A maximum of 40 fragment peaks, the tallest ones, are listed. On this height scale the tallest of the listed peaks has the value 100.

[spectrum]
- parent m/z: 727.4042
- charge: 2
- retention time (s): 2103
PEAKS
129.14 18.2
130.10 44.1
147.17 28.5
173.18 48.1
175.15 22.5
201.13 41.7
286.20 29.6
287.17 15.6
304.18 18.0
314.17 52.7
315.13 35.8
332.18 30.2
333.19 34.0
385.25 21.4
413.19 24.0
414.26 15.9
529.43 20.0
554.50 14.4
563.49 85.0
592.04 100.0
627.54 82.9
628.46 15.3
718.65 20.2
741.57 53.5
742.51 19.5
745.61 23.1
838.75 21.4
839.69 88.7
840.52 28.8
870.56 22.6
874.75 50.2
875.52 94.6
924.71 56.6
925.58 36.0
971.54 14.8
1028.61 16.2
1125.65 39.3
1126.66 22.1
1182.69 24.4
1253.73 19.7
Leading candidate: SLAGPGTEPDKILR
Confidence in the match: 99%
Formula: C63H108N18O21; Mass error: +0.1 ppm; Explained intensity: 46%; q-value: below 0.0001; Taxon: Homo sapiens; Precursor neutral mass: 1452.794 Da; Residues whose order the peaks leave open: S1-L2, P9-D10, K11-L13
Explained peaks: 173.18 (a2), 175.15 (y1), 201.13 (b2), 529.43 (y4), 554.50 (y10-H2O^2), 563.49 (y10^2), 592.04 (y11^2), 627.54 (y12^2), 718.65 (precursor-H2O^2), 741.57 (y6), 742.51 (y6 13C), 870.56 (y7), 971.54 (y8), 1028.61 (y9), 1125.65 (y10), 1126.66 (y10 13C), 1182.69 (y11), 1253.73 (y12)

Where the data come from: Species of origin: Homo sapiens. Sample details: strain: HEK; material: cell lysate; extract: GFP-Trap immunoprecipitation, on-bead trypsin/LysC digest; time: 2 days after transfection. Peptides were generated by digestion with trypsin. Instrument: Orbitrap Fusion (fragmentation by HCD). MS2 resolution: low (0.5 m/z tolerance).